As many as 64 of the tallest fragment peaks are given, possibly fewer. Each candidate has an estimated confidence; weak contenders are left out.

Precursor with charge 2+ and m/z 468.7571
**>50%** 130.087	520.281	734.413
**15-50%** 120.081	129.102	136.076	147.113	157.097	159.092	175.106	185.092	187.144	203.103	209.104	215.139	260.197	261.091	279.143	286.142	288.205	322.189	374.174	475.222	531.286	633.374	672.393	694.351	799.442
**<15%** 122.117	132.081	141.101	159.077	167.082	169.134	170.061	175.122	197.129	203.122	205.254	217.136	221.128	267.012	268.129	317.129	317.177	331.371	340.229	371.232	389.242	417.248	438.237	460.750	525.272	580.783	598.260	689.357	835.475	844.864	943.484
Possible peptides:
- TTTIMELK, probability 0.99
Modified residues: none
Formula: C40H73N9O14S
Theoretical neutral mass: 935.4998 Da
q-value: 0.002
Taxon: Trichoplusia ni
Peak assignments: 734.413 y6; 130.087 y1-NH3; 520.281 y4; 175.106 a2; 260.197 y2; 633.374 y5; 203.103 b2; 129.102 y1-H2O; 215.139 internal-TI; 147.113 y1; 261.091 internal-ME; 187.144 internal-TI-CO; 475.222 internal-TIME; 185.092 b2-H2O; 374.174 internal-IME; 286.142 b3-H2O; 389.242 y3; 371.232 y3-H2O; 835.475 y7; 197.129 internal-TI-H2O

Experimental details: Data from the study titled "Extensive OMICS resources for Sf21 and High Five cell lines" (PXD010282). Species in the dataset: Spodoptera frugiperda and Trichoplusia ni. Conditions of this sample: strain: High Five; material: cells; extract: tryptic peptides, high pH reversed-phase prefractionated; method: MaxQuant Andromeda peak list, HCD FTMS. The protease here was trypsin. The software merged each recognised isotope cluster into one peak at charge 1.